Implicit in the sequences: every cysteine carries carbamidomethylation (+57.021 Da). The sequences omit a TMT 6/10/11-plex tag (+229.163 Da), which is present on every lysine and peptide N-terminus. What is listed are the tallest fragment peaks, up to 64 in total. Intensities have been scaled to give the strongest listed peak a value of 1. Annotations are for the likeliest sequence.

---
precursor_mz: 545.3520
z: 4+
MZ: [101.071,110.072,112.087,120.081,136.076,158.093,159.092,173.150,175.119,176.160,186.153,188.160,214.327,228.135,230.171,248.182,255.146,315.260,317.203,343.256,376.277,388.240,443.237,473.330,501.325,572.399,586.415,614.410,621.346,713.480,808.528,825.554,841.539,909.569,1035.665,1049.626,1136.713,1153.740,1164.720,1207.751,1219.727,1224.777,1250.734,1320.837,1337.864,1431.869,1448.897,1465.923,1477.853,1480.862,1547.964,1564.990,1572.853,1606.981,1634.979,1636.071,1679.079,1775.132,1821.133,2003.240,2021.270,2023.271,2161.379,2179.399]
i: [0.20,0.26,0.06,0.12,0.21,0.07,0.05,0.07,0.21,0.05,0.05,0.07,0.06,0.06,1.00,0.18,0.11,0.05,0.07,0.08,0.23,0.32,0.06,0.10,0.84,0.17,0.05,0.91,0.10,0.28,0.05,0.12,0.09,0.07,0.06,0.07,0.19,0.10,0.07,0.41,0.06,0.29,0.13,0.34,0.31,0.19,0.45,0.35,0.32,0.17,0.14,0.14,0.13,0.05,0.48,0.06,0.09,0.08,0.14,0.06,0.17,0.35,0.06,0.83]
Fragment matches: 101.071 [imm(Q)] | 112.087 [imm(R-NH3)] | 228.135 [internal VQ] | 230.171 [whole tag] | 317.203 [b1] | 376.277 [y1] | 388.240 [b2] | 473.330 [a3] | 501.325 [b3] | 572.399 [y3] | 586.415 [a4] | 614.410 [b4] | 713.480 [b5] | 808.528 [y5-NH3] | 825.554 [y5] | 841.539 [b6] | 1035.665 [y7-NH3] | 1136.713 [y8-NH3] | 1153.740 [y8] | 1207.751 [y9-NH3] | 1224.777 [y9] | 1320.837 [y10-NH3] | 1337.864 [y10] | 1448.897 [y11-NH3] | 1465.923 [y11] | 1547.964 [y12-NH3] | 1564.990 [y12]
Top hit: SALLVQLATARPRPVK
Est. probability: 99%
PTMs: only the fixed ones
Share of listed intensity explained: 58%
Bonds covered: 11 of 15
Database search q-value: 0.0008
Source protein: tRNA-splicing endonuclease subunit Sen34 (TSEN34, Q9BSV6)
Species: Homo sapiens
Measured neutral mass: 2177.379 Da
Order not shown by the fragments: T9-R11, P12-R13, P14-V15

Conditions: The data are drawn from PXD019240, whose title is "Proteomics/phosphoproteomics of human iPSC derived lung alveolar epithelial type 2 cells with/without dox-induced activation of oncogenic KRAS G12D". Source organism: Homo sapiens. Conditions of this sample: strain: iPSC line with NKX2-1 GFP and SFTPC tdTomato reporters; material: iPSC-derived alveolar epithelial type 2 cells; genotype: doxycycline-inducible KRAS G12D in AAVS1; extract: whole proteome; tmt mix: doxycycline vs vehicle. Proteolytic enzyme: trypsin. The instrument used was Q Exactive HF-X. Peaks come from MaxQuant's processed lists, in which most multiply charged fragments are given as 1+.